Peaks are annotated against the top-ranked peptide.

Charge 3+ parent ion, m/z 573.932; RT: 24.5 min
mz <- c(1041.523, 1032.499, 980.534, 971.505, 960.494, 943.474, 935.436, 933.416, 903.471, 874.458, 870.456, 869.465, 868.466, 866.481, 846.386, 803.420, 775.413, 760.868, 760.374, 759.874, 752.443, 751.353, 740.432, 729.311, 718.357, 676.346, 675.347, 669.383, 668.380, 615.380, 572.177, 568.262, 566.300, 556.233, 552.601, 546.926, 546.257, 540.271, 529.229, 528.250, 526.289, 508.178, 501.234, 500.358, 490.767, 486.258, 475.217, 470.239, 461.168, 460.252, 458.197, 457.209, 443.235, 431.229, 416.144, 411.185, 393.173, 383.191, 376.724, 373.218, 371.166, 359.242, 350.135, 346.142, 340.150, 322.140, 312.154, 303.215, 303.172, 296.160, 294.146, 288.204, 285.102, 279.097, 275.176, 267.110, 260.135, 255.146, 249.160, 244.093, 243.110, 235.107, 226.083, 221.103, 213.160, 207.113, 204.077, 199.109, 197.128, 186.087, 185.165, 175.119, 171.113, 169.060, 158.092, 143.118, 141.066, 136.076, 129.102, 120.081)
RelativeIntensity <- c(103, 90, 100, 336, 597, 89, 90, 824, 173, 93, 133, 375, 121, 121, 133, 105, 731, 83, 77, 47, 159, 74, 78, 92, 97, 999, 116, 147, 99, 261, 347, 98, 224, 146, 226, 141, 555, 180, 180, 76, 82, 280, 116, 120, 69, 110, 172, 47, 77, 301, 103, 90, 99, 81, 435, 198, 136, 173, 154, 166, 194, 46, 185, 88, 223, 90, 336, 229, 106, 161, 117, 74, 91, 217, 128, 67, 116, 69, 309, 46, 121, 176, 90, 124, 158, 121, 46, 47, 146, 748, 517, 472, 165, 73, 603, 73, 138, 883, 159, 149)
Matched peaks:
158.092 y1-NH3
175.119 y1
221.103 b2-CH4SO
285.102 b2
288.204 y2
376.724 y6²⁺
490.767 y8²⁺
500.358 y4
508.178 b5-CH4SO
526.289 y9²⁺
528.250 y14³⁺
552.601 prec-CH4SO³⁺
566.300 y10-NH3²⁺
568.262 prec-NH3³⁺
572.177 b5
615.380 y5
718.357 y13²⁺
752.443 y6
866.481 y7
980.534 y8
Candidates:
- HM[+15.9949]DGDPANNHDVLLR (prob. 0.99)
Mods: oxidation on M2
Molecular formula: C70H110N24O25S
Share of listed intensity explained: 19%
Bond coverage: 11 of 14
Neutral mass: 1718.774 Da
Residues whose order the peaks leave open: D3-D5, V12-L13

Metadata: Sample species: Paracoccus denitrificans SD1. Experimental condition: material: cells. Protein cleavage by trypsin. Acquisition: HCD on Orbitrap Exploris 480.